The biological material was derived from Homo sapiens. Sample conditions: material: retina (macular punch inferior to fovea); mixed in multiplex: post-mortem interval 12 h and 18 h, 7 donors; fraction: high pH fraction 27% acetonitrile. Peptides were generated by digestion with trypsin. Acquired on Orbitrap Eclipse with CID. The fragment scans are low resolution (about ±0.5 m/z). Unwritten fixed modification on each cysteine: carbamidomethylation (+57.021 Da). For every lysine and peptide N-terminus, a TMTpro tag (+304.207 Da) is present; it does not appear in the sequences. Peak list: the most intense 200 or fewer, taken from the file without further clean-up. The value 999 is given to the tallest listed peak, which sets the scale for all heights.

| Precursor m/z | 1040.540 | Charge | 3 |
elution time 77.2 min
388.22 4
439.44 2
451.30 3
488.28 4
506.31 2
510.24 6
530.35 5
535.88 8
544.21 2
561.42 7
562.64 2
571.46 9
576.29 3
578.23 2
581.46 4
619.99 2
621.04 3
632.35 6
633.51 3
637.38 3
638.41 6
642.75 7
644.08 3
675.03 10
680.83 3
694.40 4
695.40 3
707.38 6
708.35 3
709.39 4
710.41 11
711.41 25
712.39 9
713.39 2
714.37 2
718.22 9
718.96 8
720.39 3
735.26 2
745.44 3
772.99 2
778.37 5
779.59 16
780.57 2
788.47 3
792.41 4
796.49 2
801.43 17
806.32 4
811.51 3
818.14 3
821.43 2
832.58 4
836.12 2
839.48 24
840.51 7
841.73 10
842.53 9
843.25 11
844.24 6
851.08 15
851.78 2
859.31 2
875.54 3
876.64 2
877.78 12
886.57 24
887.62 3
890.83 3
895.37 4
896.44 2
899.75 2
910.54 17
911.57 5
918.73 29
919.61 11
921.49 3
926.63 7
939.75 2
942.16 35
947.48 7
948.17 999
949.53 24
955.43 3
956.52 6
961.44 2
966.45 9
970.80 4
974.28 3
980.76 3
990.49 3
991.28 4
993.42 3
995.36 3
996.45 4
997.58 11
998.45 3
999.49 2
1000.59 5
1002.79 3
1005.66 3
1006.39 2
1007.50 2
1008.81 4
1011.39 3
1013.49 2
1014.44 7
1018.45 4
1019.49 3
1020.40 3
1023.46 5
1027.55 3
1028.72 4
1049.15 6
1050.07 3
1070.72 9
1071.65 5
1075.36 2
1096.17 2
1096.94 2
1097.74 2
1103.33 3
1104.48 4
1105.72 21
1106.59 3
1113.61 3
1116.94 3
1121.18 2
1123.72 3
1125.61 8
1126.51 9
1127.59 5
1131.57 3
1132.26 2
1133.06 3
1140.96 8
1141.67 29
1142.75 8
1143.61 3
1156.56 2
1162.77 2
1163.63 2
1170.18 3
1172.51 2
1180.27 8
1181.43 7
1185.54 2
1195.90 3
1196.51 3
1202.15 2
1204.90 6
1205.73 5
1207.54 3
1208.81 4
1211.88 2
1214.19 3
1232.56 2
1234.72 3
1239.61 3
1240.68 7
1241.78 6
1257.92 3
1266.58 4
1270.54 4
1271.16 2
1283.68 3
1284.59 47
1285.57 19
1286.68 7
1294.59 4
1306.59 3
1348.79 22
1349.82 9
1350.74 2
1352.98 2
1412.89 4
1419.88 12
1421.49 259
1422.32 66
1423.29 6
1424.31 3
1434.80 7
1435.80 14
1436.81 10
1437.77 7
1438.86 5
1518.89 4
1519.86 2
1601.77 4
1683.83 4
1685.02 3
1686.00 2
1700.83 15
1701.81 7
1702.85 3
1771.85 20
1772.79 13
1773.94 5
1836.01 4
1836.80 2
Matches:
* GDVMSTACGTPGYVAPEVLAQKPY (prob. 0.90)
Mods: only the fixed ones; Monoisotopic mass: 3118.5964 Da; Share of listed intensity explained: 60%; Backbone bonds with an ion: 5 of 23; Protein match: Calcium/calmodulin-dependent protein kinase type 1D (CAMK1D, Q8IU85); Position in protein: 175-198; Taxon: Homo sapiens; Precursor neutral mass: 3118.598 Da; Termini: one end was not made by the enzyme
Peak assignments:
  711.41 y_3
  839.48 y_4
  1348.79 y_9
  918.73 y_14²⁺
  1284.59 b_10
  886.57 b_15²⁺
  1421.49 b_22²⁺
  948.17 b_22³⁺
  949.53 b_7-NH3
  712.39 y_3+i
  840.51 y_4+i
  1285.57 b_10+i
  1349.82 y_9+i